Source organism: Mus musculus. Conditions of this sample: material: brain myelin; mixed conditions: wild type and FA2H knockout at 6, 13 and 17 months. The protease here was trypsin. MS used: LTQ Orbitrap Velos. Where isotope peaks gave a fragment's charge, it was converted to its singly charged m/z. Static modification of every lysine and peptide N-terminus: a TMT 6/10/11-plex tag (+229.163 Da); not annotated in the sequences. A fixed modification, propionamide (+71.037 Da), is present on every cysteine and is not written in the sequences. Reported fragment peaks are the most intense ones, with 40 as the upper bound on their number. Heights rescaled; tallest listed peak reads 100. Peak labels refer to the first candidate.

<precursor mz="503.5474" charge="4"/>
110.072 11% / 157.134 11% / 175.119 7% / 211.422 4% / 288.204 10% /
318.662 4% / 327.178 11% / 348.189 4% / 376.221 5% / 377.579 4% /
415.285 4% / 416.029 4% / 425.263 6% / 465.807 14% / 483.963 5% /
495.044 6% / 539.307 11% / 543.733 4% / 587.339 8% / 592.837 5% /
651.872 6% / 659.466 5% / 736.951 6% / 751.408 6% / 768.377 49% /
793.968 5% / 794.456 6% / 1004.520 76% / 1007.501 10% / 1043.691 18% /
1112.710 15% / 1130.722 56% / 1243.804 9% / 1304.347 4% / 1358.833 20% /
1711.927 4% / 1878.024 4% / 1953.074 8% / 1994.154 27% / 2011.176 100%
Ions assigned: {"175.12": "y(1) +R", "288.20": "y(2) +L", "425.26": "y(3) +H", "539.31": "y(4) +N", "327.18": "y(5)(2+) +N", "768.38": "y(6) +N[+0.9840]", "415.29": "b(3)(2+) +KLE", "465.81": "b(4)(2+) +T", "1043.69": "b(5) +L", "1130.72": "b(6) +S", "1243.80": "b(7) +L", "1358.83": "b(8) +N[+0.9840]", "793.97": "b(10)(2+) +NN", "318.66": "y(5)-17(2+)", "1112.71": "b(6)-18", "2011.18": "precursor", "110.07": "immonium H"}
Top hit: KLETLSLN[+0.9840]NNHLR 85%; else KLETLSLNN[+0.9840]NHLR 15%
PTMs: deamidation on N8
Theoretical neutral mass: 2010.1628 Da
Mass error: -1.1 ppm
Share of listed intensity explained: 62%
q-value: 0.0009
From protein: Leucine-rich repeat-containing protein 57 (Lrrc57, Q9D1G5)
Organism: Mus musculus
Measured neutral mass: 2010.160 Da
Order taken from the database: K1-E3